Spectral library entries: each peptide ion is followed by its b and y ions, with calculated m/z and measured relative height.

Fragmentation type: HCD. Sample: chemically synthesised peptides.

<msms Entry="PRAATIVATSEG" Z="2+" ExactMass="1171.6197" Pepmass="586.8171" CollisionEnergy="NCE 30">
<productMz>205.082 292.114 305.687 325.198 355.221 390.740 393.162 396.235 441.264 464.199 484.780 497.283 563.267 610.367 709.436 780.473 881.520 968.552</productMz>
<i>21 39 7 1 47 45 18 4 21 10 3 9 4 60 100 99 45 24</i>
<ion>"y2" "y3" "b6^2" "b3" "b7^2" "b8^2" "y4" "b4" "b9^2" "y5" "b10^2" "b5" "y6" "b6" "b7" "b8" "b9" "b10"</ion>
</msms>

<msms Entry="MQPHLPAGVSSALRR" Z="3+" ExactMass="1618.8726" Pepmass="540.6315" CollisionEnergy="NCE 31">
<productMz>175.119 260.106 494.218 507.296 515.341 563.838 607.302 632.368 680.894 1013.585</productMz>
<i>5 14 1 42 1 28 1 12 100 4</i>
<ion>"y1" "b2" "b4" "y10^2" "y4" "y11^2" "b5" "y12^2" "y13^2" "y10"</ion>
</msms>

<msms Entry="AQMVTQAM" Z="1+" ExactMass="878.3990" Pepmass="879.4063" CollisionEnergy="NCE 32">
<productMz>150.058 200.103 221.095 331.143 349.154 430.212 450.202 531.260 730.355</productMz>
<i>7 100 3 84 5 14 6 14 5</i>
<ion>"y1" "b2" "y2" "b3" "y3" "b4" "y4" "b5" "b7"</ion>
</msms>

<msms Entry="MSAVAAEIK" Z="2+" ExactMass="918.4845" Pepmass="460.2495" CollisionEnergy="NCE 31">
<productMz>147.113 219.080 260.197 290.117 315.695 389.185 389.239 531.314 630.382 701.419 788.451</productMz>
<i>30 34 40 24 2 4 14 79 50 79 100</i>
<ion>"y1" "b2" "y2" "b3" "y6^2" "b4" "y3" "y5" "y6" "y7" "y8"</ion>
</msms>

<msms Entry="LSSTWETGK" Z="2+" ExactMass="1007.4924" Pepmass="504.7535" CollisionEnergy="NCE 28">
<productMz>147.113 201.123 204.134 305.182 310.656 361.179 404.695 434.225 620.304 721.352 808.384 895.416</productMz>
<i>2 44 5 16 2 1 3 11 26 20 100 75</i>
<ion>"y1" "b2" "y2" "y3" "y5^2" "y6^2" "y7^2" "y4" "y5" "y6" "y7" "y8"</ion>
</msms>

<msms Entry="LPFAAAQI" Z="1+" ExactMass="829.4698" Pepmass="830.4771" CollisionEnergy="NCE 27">
<productMz>211.144 260.160 331.198 358.213 402.235 429.250 473.272 500.287 571.324 620.340 699.382 717.393</productMz>
<i>16 11 7 28 4 60 11 89 100 5 85 36</i>
<ion>"b2" "y2" "y3" "b3" "y4" "b4" "y5" "b5" "b6" "y6" "b7" "y7"</ion>
</msms>

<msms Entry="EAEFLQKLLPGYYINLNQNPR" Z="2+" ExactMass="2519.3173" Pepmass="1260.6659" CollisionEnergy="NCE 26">
<productMz>272.172 330.130 386.215 477.198 590.282 628.316 718.341 846.436 855.443 901.999 959.520 966.029 968.527 1022.571 1072.604 1096.105 1131.591 1294.654 1351.675 1389.741 1448.728 1552.805 1561.812 1674.896 1802.991</productMz>
<i>4 2 2 3 6 5 9 8 5 4 33 5 2 3 64 4 6 2 3 2 100 2 23 14 4</i>
<ion>"y2" "b3" "y3" "b4" "b5" "y5" "b6" "b7" "y7" "y15^2" "b8" "y16^2" "y8" "y17^2" "b9" "y18^2" "y9" "y10" "y11" "b12" "y12" "b13" "y13" "y14" "y15"</ion>
</msms>

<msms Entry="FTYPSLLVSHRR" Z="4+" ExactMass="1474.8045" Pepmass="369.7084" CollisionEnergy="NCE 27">
<productMz>175.119 234.643 249.123 256.493 278.159 327.693 355.549 384.235 412.187 440.777 468.279 484.293 509.239 532.820 555.311 596.271 654.379 709.356</productMz>
<i>13 2 4 3 14 52 4 100 4 34 3 14 3 15 4 3 1 1</i>
<ion>"y1" "y3^2" "b2" "y6^3" "y4^2" "y5^2" "y9^3" "y6^2" "b3" "y7^2" "y3" "y8^2" "b4" "y9^2" "y4" "b5" "y5" "b6"</ion>
</msms>

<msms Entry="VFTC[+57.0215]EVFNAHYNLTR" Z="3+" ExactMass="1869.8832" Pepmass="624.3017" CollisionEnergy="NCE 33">
<productMz>175.119 247.144 276.167 348.192 389.251 402.212 437.730 494.752 503.294 508.222 568.286 617.820 637.265 666.357 682.341 762.357 803.416 812.880 874.453 886.415 988.496 1135.564 1234.633 1363.675 1523.706</productMz>
<i>27 70 18 11 13 29 14 24 45 3 70 54 6 100 49 53 93 56 59 7 76 95 31 23 2</i>
<ion>"y1" "b2" "y2" "b3" "y3" "y6^2" "y7^2" "y8^2" "y4" "b4" "y9^2" "y10^2" "b5" "y5" "y11^2" "y12^2" "y6" "y13^2" "y7" "y14^2" "y8" "y9" "y10" "y11" "y12"</ion>
</msms>

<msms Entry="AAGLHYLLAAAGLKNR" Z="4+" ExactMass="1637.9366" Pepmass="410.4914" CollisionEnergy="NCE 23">
<productMz>143.081 294.185 329.703 365.222 400.741 417.257 420.242 442.926 457.283 480.621 499.628 513.825 523.307 587.362 595.356 658.399 663.886 729.437 800.474 839.477</productMz>
<i>11 3 4 4 7 2 2 19 7 3 100 5 73 4 13 2 4 2 1 2</i>
<ion>"b2" "y5^2" "y6^2" "y7^2" "y8^2" "y3" "b8^2" "y12^3" "y9^2" "y13^3" "y14^3" "y10^2" "y15^3" "y5" "y11^2" "y6" "y12^2" "y7" "y8" "b8"</ion>
</msms>

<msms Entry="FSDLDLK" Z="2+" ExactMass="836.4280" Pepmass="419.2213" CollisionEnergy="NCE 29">
<productMz>147.113 235.108 260.197 350.135 375.224 488.308 578.246 603.335 690.367</productMz>
<i>20 14 62 8 14 24 2 44 100</i>
<ion>"y1" "b2" "y2" "b3" "y3" "y4" "b5" "y5" "y6"</ion>
</msms>

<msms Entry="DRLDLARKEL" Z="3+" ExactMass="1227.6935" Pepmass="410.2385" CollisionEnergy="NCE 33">
<productMz>132.102 250.627 272.135 308.692 365.235 385.219 389.239 420.738 422.748 479.290 484.785 500.246 545.341 549.307 613.330 616.378 684.367 729.462 840.469 844.489</productMz>
<i>18 2 15 8 21 20 4 14 4 3 50 100 8 22 15 35 5 5 1 7</i>
<ion>"y1" "b4^2" "b2" "y5^2" "y6^2" "b3" "y3" "b7^2" "y7^2" "y8^2" "b8^2" "b4" "y4" "b9^2" "b5" "y5" "b6" "y6" "b7" "y7"</ion>
</msms>

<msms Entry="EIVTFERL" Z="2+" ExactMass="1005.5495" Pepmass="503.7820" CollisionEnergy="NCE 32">
<productMz>132.102 243.134 288.203 333.184 342.202 417.246 564.314 665.362 764.430</productMz>
<i>1 19 8 2 1 17 43 100 73</i>
<ion>"y1" "b2" "y2" "y5^2" "b3" "y3" "y4" "y5" "y6"</ion>
</msms>